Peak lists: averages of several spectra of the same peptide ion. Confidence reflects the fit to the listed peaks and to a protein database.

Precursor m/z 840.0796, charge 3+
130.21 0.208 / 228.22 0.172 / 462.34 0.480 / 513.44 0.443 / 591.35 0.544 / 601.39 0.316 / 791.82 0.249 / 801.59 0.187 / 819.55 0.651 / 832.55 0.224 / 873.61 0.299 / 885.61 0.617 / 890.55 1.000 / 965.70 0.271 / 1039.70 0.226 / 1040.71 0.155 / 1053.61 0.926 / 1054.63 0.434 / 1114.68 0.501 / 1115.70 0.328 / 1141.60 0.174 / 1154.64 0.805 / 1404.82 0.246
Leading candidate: RAC(cam)LVDGLTGASYTYAEVESLSR (confidence 99%)
Modifications: carbamidomethylation on C3 | Cleavages seen: 10 of 22
Identified fragments: b2 (228.22); y4 (462.34); y5 (591.35); b12²⁺ (601.39); y7-H2O (801.59); y7 (819.55); y8-NH3 or y16²⁺ (873.61); b8 (885.61); y8 (890.55); y9 (1053.61); y9 13C (1054.63); b11 (1114.68); b11 13C (1115.70); y10 (1154.64); y12 (1404.82)

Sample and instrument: Sampled organism(s): Zea mays. The fragmentation method was HCD. Fragments were measured at unit resolution, so match them within 0.5 m/z.